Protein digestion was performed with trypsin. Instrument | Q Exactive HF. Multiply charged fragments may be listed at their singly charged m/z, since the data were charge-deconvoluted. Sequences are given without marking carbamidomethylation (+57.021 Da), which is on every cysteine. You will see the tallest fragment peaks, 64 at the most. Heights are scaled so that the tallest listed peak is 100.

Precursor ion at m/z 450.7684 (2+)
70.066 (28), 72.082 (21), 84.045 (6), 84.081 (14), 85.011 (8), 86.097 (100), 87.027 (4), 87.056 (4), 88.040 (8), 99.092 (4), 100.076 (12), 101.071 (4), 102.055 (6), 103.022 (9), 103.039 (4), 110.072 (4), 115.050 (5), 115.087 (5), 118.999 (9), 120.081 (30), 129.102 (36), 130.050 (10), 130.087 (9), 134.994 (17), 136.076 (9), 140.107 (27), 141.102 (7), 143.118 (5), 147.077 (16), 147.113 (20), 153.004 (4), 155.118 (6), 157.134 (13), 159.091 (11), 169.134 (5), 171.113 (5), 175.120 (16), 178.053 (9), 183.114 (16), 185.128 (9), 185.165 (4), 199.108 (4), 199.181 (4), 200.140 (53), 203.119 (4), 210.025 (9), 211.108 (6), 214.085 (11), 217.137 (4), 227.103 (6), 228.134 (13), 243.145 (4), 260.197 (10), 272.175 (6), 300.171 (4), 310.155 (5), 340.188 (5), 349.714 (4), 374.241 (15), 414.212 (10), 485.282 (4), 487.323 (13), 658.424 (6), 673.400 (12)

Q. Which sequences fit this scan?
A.
1. NLWINLK | 98%

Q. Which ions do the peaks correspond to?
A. y1 (147.11) | y2 (260.20) | y3 (374.24) | y4 (487.32) | y5 (673.40) | b2 (228.13) | b3 (414.21) | y1-H2O (129.10) | y1-NH3 (130.09) | b2-NH3 (211.11) | a1 (87.06) | a2 (200.14) | imm K-NH3 (84.08) | imm L/I (86.10) | imm W (159.09)

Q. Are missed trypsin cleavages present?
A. None.

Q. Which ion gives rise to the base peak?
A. For m/z 86.097, the assignment is imm L/I: the immonium ion of leucine or isoleucine.

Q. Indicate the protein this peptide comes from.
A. UTP--glucose-1-phosphate uridylyltransferase (UGP1, P32861, Saccharomyces cerevisiae), residues 320 to 326.